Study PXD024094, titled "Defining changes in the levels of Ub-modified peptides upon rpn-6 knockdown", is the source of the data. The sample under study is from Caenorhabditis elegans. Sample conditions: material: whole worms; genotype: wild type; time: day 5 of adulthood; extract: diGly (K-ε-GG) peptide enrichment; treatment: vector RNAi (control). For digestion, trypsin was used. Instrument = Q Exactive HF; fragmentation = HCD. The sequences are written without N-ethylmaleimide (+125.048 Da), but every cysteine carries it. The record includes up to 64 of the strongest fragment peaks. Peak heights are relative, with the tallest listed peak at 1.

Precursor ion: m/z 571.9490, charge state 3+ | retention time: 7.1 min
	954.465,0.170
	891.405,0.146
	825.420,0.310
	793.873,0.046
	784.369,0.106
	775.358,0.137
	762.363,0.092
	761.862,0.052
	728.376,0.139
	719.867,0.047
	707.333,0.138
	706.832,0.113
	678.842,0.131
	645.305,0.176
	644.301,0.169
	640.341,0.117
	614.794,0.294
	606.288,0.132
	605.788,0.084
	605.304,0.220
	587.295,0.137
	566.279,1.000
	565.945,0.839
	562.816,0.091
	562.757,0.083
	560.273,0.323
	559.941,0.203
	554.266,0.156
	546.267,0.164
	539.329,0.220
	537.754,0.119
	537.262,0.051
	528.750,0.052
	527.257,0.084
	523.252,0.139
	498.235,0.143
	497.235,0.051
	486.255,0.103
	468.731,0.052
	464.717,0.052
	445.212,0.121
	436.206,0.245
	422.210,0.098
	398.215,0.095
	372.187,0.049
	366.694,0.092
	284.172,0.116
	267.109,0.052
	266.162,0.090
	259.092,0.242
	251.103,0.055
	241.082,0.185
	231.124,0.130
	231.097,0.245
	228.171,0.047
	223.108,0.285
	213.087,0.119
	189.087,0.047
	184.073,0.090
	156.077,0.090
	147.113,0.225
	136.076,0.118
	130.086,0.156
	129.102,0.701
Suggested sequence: EEVKHHEGQLENHK [0.99]
Calculated monoisotopic mass: 1712.8230 Da
Explained intensity: 68%
Bonds covered: 11 of 13
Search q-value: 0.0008
Source protein: ATPase inhibitor mai-2, mitochondrial (mai-2, O44441)
Position in protein: 73-86
Organism: Caenorhabditis elegans
Matched peaks: 129.102 (y1-H2O); 130.086 (y1-NH3); 147.113 (y1); 228.171 (internal VK); 231.097 (a2); 241.082 (b2-H2O); 259.092 (b2); 266.162 (y2-H2O); 267.109 (internal HE); 284.172 (y2); 398.215 (y3); 436.206 (b7-H2O++); 445.212 (b7++); 464.717 (b8-H2O++); 468.731 (y8-H2O++); 486.255 (b4); 527.257 (y4); 528.750 (b9-H2O++); 537.262 (y9-H2O++); 537.754 (b9++); 546.267 (y9++); 565.945 (precursor-H2O+++); 566.279 (precursor-NH3+++); 605.304 (b5-H2O); 605.788 (y10-H2O++); 606.288 (b5-NH3); 614.794 (y10++); 640.341 (y5); 678.842 (y11++); 706.832 (b12-H2O++); 707.333 (b12-H2O++ M+1); 719.867 (y12-NH3++); 728.376 (y12++); 775.358 (b13-H2O++); 784.369 (b13++); 825.420 (y7); 954.465 (y8)